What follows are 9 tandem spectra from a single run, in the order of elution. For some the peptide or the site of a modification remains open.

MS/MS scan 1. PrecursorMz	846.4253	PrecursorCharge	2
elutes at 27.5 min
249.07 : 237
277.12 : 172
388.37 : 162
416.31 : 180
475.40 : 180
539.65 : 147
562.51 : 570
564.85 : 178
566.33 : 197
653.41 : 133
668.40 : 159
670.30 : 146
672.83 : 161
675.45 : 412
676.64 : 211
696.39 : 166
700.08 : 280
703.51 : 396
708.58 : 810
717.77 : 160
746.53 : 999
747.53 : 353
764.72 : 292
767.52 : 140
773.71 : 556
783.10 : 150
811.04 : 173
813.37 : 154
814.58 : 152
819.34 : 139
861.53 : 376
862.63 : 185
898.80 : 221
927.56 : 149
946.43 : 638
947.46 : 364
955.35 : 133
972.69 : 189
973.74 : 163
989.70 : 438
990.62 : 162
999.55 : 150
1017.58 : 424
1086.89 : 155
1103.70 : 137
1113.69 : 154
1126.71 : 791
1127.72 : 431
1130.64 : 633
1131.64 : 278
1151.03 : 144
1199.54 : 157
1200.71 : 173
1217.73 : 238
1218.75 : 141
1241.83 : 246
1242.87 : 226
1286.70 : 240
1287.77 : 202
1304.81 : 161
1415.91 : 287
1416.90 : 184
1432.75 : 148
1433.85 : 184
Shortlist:
- YIC(pam)DHQDALSSKLK: more likely than not
Measured neutral mass: 1690.836 Da
Assignments: 277.12 -> b(2); 388.37 -> y(3); 475.40 -> y(4); 562.51 -> y(5); 566.33 -> b(4); 675.45 -> y(6); 676.64 -> y(6) iso1; 703.51 -> b(5); 708.58 -> y(12)++; 746.53 -> y(7); 747.53 -> y(7) iso1; 773.71 -> b(13)++; 813.37 -> b(6)-H2O; 861.53 -> y(8); 862.63 -> y(8) iso1; 946.43 -> b(7); 947.46 -> b(7) iso1; 972.69 -> y(9)-NH3; 989.70 -> y(9); 990.62 -> y(9) iso1; 999.55 -> b(8)-H2O; 1017.58 -> b(8); 1113.69 -> b(9)-NH3; 1126.71 -> y(10); 1127.72 -> y(10) iso1; 1130.64 -> b(9); 1131.64 -> b(9) iso1; 1199.54 -> b(10)-H2O; 1200.71 -> b(10)-NH3; 1217.73 -> b(10); 1218.75 -> b(10) iso1; 1241.83 -> y(11); 1242.87 -> y(11) iso1; 1286.70 -> b(11)-H2O; 1287.77 -> b(11)-H2O iso1; 1304.81 -> b(11); 1415.91 -> y(12); 1416.90 -> y(12) iso1; 1432.75 -> b(12)

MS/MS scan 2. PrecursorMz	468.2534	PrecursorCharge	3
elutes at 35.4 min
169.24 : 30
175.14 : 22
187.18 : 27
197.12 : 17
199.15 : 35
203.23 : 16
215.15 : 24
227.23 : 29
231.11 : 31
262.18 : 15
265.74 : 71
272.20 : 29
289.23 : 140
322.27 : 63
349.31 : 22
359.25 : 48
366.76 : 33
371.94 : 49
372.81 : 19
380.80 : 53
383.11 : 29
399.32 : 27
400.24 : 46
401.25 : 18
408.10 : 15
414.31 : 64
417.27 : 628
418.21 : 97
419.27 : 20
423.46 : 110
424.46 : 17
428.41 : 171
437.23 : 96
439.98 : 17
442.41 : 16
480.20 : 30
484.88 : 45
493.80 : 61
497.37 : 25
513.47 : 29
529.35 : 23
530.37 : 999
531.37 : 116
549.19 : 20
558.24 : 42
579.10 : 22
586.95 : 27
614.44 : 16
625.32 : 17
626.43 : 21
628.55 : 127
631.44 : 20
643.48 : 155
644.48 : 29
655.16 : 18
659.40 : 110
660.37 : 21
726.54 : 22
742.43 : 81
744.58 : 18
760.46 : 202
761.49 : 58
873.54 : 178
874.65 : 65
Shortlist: unassigned
Measured neutral mass: 1401.738 Da

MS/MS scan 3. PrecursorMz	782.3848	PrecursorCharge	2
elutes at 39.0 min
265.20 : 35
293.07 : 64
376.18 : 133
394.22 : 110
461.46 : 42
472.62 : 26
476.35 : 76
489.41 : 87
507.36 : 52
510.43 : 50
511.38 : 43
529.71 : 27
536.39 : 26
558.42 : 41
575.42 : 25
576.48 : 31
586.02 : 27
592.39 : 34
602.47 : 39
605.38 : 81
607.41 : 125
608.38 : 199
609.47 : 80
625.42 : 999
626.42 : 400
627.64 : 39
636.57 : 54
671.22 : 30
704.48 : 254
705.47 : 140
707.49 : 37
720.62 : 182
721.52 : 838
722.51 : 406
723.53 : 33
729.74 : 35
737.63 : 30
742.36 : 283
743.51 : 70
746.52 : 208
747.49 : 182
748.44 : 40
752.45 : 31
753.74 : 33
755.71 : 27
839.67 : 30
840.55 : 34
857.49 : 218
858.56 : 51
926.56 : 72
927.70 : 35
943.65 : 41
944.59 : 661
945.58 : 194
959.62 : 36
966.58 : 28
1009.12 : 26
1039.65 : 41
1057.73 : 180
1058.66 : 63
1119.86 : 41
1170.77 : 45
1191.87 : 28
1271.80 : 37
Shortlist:
- YETLISN(deam)HESTIR: almost certain
PTMs: deamidation on N7
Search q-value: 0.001
Measured neutral mass: 1562.755 Da
Assignments: 265.20 -> a(2); 293.07 -> b(2); 376.18 -> b(3)-H2O; 394.22 -> b(3); 476.35 -> y(4); 489.41 -> b(4)-H2O; 507.36 -> b(4); 586.02 -> y(10)++; 592.39 -> a(5); 602.47 -> b(5)-H2O; 605.38 -> y(5); 636.57 -> y(11)++; 707.49 -> b(6); 742.36 -> y(6); 743.51 -> y(6) iso1; 840.55 -> y(7)-NH3; 857.49 -> y(7); 858.56 -> y(7) iso1; 926.56 -> y(8)-H2O; 927.70 -> y(8)-H2O iso1; 944.59 -> y(8); 945.58 -> y(8) iso1; 959.62 -> b(8); 1039.65 -> y(9)-H2O; 1057.73 -> y(9); 1058.66 -> y(9) iso1; 1170.77 -> y(10); 1271.80 -> y(11)

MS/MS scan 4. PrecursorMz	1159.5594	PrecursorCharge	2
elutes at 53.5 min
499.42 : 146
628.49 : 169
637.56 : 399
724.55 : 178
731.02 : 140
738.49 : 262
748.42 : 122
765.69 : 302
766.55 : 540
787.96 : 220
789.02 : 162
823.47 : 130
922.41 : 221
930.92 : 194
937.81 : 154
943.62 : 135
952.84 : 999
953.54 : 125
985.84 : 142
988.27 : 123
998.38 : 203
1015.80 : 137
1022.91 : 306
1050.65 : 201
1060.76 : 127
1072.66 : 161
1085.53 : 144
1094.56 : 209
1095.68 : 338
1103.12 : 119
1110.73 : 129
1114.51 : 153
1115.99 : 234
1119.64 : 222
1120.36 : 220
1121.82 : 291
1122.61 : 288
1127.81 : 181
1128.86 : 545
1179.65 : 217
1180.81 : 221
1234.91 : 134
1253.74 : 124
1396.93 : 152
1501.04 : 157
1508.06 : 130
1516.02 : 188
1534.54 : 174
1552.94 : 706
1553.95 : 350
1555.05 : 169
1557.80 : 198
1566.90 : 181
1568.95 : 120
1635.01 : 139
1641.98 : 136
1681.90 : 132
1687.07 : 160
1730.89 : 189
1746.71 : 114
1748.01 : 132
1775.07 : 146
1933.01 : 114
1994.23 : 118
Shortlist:
- IVSDISEGQVETVQSSPTTYR plus a sodium ion in place of a proton (+21.982 Da), site not determined: about even
Measured neutral mass: 2317.104 Da
Assignments: 637.56 -> y(5) or b(6); 724.55 -> y(6); 738.49 -> a(7); 748.42 -> b(7)-H2O or y(13)++; 766.55 -> b(7); 823.47 -> b(8); 1050.65 -> b(10); 1103.12 -> y(20)++; 1179.65 -> b(11); 1552.94 -> y(14); 1553.95 -> y(14) iso1; 1566.90 -> a(15); 1681.90 -> y(15) or b(16)

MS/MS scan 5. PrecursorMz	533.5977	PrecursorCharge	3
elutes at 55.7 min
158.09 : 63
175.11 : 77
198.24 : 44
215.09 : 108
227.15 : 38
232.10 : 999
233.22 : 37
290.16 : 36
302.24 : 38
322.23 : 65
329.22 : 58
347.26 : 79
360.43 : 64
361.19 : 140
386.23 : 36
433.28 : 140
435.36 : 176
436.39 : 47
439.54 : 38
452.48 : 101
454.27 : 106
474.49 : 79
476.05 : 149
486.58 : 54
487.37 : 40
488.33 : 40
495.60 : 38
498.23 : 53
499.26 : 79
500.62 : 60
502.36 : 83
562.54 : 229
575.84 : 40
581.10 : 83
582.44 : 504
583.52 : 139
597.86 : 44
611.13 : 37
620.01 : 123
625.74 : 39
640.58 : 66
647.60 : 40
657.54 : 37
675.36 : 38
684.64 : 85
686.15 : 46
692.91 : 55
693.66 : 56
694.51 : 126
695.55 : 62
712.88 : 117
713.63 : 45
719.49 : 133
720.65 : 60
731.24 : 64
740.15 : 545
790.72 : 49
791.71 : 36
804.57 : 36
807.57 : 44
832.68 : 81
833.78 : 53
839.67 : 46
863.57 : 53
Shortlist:
- C(pam)GEDYKLHFIFR: more likely than not
Measured neutral mass: 1597.771 Da
Assignments: 175.11 -> y(1); 215.09 -> b(2)-NH3; 232.10 -> b(2); 322.23 -> y(2); 361.19 -> b(3); 435.36 -> y(3); 436.39 -> y(3) iso1; 562.54 -> y(8)++; 582.44 -> y(4); 583.52 -> y(4) iso1; 620.01 -> y(9)++; 684.64 -> y(10)++; 712.88 -> b(11)++ or y(11)++; 719.49 -> y(5); 720.65 -> y(5) iso1; 832.68 -> y(6); 833.78 -> y(6) iso1

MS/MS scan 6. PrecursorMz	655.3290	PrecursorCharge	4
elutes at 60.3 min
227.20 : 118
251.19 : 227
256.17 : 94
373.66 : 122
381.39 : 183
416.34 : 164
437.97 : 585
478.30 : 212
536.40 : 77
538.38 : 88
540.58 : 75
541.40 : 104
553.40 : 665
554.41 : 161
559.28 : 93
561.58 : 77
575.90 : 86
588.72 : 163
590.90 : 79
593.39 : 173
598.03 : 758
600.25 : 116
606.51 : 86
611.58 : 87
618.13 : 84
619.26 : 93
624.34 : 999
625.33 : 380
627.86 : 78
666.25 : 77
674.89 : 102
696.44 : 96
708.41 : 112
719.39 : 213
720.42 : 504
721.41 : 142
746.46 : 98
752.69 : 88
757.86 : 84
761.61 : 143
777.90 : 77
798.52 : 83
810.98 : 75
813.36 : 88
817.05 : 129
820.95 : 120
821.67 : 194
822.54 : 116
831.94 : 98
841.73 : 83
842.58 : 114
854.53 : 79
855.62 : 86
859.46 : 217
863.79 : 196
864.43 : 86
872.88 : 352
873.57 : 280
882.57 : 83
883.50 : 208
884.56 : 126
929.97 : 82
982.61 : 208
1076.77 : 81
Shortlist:
- AVGHLDDLPGTLSDLSDLHAHKLR plus a calcium ion in place of two protons (+37.947 Da), site not determined: highly likely
Measured neutral mass: 2617.287 Da
Assignments: 373.66 -> b(7)++; 381.39 -> y(6)++; 416.34 -> y(3); 437.97 -> y(7)++; 478.30 -> b(5); 536.40 -> y(4)-NH3; 553.40 -> y(4); 554.41 -> y(4) iso1; 593.39 -> b(6); 624.34 -> y(5); 625.33 -> y(5) iso1; 696.44 -> y(12)++; 761.61 -> y(6); 777.90 -> b(22)+++; 831.94 -> y(15)++; 859.46 -> b(8); 872.88 -> b(17)++; 1076.77 -> y(9)

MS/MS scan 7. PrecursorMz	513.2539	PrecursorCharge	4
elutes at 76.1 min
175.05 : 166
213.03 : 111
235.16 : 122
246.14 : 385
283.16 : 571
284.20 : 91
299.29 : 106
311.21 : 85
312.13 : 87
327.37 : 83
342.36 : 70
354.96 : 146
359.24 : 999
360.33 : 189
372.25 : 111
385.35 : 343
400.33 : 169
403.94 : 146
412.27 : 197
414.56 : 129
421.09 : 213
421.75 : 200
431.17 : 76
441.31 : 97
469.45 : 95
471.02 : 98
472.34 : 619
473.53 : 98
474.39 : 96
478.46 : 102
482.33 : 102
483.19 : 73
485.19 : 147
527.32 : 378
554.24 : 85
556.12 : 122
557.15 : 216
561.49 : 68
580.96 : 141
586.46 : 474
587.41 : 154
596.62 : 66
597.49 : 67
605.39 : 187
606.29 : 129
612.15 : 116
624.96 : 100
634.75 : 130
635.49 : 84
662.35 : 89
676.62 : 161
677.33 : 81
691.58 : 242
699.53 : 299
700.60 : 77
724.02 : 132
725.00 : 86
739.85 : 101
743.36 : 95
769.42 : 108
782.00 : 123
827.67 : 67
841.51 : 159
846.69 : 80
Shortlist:
- FYYVDDPDGLKINIIAR plus a calcium ion in place of two protons (+37.947 Da), site not determined: highly likely
Measured neutral mass: 2048.986 Da
Assignments: 175.05 -> y(1); 246.14 -> y(2); 283.16 -> a(2); 311.21 -> b(2); 342.36 -> y(3)-NH3; 359.24 -> y(3); 360.33 -> y(3) iso1; 471.02 -> y(8)++; 472.34 -> y(4); 473.53 -> y(4) iso1; 527.32 -> b(8)++; 557.15 -> y(10)++; 586.46 -> y(5); 587.41 -> y(5) iso1; 596.62 -> y(11)-H2O++; 605.39 -> y(11)++; 612.15 -> b(10)++; 676.62 -> b(11)++; 699.53 -> y(6); 700.60 -> y(6) iso1; 827.67 -> y(7); 846.69 -> b(14)++

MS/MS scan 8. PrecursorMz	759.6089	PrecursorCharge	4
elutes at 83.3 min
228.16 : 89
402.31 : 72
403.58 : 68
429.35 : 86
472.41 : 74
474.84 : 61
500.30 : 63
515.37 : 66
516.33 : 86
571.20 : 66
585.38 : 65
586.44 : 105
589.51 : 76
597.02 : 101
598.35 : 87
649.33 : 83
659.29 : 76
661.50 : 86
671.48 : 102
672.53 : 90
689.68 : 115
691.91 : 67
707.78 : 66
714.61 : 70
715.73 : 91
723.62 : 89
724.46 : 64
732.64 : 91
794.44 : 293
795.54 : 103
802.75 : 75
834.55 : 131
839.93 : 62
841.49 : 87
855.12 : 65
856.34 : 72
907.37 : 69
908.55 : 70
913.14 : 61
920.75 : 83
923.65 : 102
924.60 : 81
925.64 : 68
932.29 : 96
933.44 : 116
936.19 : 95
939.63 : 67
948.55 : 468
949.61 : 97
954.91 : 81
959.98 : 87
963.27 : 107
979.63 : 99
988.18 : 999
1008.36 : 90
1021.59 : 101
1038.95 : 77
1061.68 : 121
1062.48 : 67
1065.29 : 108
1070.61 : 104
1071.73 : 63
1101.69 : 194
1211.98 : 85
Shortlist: unassigned
Measured neutral mass: 3034.406 Da

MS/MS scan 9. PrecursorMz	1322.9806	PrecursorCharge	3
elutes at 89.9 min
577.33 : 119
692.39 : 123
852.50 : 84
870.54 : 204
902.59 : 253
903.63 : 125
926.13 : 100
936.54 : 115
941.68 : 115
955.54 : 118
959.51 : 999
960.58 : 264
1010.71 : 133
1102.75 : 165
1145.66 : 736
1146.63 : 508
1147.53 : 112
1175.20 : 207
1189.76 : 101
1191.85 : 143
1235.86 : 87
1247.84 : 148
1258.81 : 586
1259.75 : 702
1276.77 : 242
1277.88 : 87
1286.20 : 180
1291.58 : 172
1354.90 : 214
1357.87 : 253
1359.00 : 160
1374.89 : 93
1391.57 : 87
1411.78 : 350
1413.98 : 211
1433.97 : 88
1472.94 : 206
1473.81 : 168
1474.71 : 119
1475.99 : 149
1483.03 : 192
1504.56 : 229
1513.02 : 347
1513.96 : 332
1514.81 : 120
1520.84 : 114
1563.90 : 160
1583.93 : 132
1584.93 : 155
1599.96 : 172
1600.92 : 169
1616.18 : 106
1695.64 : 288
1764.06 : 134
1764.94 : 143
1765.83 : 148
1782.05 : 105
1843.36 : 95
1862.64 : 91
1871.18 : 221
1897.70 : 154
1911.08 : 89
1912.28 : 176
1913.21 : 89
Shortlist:
- LLLQ(deam)DTDRFSSHVSGTLGQFYQDVLWGPLDTADDR: about even
- LLLQDTDRFSSHVSGTLGQFYQDVLWGPLDTADDR via the M+1 peak: less likely
- LLLQDTDRFSSHVSGTLGQ(deam)FYQDVLWGPLDTADDR: less likely
Measured neutral mass: 3965.920 Da
Assignments (top candidate): 577.33 -> y(5); 692.39 -> y(6); 902.59 -> y(8); 903.63 -> y(8) iso1; 936.54 -> b(17)++; 941.68 -> y(9)-H2O or b(25)+++; 959.51 -> y(9); 960.58 -> y(9) iso1; 1102.75 -> b(20)++; 1145.66 -> y(10); 1146.63 -> y(10) iso1; 1175.20 -> b(21)-H2O++ or y(21)-H2O++; 1258.81 -> y(11); 1259.75 -> b(11)-H2O; 1357.87 -> y(12); 1359.00 -> y(12) iso1; 1411.78 -> b(25)++; 1472.94 -> y(13); 1473.81 -> y(13) iso1; 1583.93 -> b(14)-NH3 or y(14)-NH3; 1600.92 -> y(14) or b(14); 1764.06 -> y(15); 1764.94 -> y(15) iso1; 1782.05 -> b(32)++; 1871.18 -> y(33)++; 1911.08 -> y(16)

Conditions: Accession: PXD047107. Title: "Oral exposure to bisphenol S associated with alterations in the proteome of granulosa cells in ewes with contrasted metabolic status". Species sampled: Ovis aries. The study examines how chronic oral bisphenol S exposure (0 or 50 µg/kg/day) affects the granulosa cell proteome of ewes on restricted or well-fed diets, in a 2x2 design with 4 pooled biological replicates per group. Sample details: strain: Ile-de-France; material: granulosa cells from preovulatory follicles; fraction: gel band 1. enzyme=trypsin. Measured on LTQ Orbitrap Velos. Fragment m/z values are accurate only to about 0.5.